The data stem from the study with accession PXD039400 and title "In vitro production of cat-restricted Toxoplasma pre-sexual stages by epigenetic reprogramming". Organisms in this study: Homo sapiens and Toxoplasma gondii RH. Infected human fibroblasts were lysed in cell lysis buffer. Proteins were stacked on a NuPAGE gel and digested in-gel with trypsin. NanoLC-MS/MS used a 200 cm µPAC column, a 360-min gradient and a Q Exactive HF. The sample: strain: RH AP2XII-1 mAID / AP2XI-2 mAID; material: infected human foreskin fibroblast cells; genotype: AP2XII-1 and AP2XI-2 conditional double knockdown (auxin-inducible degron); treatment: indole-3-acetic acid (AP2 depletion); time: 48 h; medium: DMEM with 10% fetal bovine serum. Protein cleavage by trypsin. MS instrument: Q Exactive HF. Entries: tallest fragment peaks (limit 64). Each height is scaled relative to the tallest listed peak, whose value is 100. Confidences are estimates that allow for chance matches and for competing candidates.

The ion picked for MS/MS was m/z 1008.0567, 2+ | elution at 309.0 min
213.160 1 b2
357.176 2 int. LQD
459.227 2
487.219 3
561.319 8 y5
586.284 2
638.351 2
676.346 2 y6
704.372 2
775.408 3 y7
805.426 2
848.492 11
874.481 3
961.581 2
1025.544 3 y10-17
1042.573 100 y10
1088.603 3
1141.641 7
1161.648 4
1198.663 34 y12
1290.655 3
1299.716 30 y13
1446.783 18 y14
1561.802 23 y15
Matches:
* VLLQDFTGVPAVVDLAAMR [0.99]
PTMs: none | Formula: C91H151N23O26S | Bonds covered: 9 of 18 | Protein: aconitate hydratase (BN1205_067770, B9Q836) | Position in protein: 238-256 | Observed mass: 2014.099 Da